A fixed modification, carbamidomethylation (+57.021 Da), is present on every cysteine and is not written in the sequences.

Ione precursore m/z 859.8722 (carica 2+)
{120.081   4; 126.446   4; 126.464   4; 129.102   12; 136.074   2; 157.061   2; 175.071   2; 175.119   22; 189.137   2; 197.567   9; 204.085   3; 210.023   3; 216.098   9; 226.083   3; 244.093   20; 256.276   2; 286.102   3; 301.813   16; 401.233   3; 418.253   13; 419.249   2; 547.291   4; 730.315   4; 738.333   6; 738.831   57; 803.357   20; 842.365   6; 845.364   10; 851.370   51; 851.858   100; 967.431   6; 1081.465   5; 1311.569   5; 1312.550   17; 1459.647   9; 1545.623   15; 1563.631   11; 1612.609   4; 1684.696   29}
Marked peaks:
175.119 → y1
803.357 → y7-NH3
244.093 → b2
418.253 → y3
216.098 → a2
738.333 → y13++
1311.569 → y12-NH3
547.291 → y4
120.081 → imm. F
226.083 → b2-H2O
136.074 → imm. Y
Candidates:
  NEFGSSNYGSEESRR	fairly high
Modifications: none
Elemental formula: C69H103N23O29
Calculated monoisotopic mass: 1717.7292 Da
Precursor mass error: +0.4 ppm
Matched intensity: 22%
Bonds covered: 4 of 14
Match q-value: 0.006
From protein: Uncharacterized protein (SMACR_00823, A0A8S9A2A6)
Measured neutral mass: 1717.730 Da

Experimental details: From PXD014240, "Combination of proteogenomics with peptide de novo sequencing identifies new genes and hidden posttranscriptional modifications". This one is from Sordaria macrospora. Experimental condition: strain: R19027 (wild type); genotype: wild type; genome: PRJNA391581; material: mycelium; time: 7 days; medium: BMM liquid medium; method: trypsin digestion, pH 8. Enzyme: trypsin.